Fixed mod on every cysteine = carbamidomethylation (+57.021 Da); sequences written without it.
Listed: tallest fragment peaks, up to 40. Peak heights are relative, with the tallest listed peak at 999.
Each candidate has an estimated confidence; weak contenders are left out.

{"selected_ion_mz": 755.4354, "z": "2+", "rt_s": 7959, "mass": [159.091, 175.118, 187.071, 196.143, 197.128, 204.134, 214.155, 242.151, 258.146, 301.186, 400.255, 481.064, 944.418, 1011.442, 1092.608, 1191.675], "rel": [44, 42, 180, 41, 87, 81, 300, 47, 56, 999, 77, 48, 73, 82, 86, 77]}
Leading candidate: QIGEINTGILAVPGK - 90%
Mods: none; Molecular formula: C67H116N18O21; Theoretical neutral mass: 1508.8562 Da; Mass error: +0.0 ppm; Matched intensity: 83%; Bond coverage: 4 of 14; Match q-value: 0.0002
Peak labels:
int(GE) 187.071
int(VP) 197.128
y(2) 204.134
a(2) 214.155
b(2) 242.151
y(3) 301.186
y(4) 400.255
b(11)-18 1092.608
b(12)-18 1191.675

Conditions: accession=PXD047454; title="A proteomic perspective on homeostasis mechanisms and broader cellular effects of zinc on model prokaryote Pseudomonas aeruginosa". The sample material stems from Pseudomonas aeruginosa PAO1. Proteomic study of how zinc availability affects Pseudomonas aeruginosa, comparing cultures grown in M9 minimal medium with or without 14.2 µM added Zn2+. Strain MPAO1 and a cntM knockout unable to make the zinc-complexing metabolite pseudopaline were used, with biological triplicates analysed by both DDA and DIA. Recorded for this sample: material: cells; medium: M9 minimal medium; time: 16 h (mid-log phase). Digestion enzyme: trypsin. The data come from Q Exactive.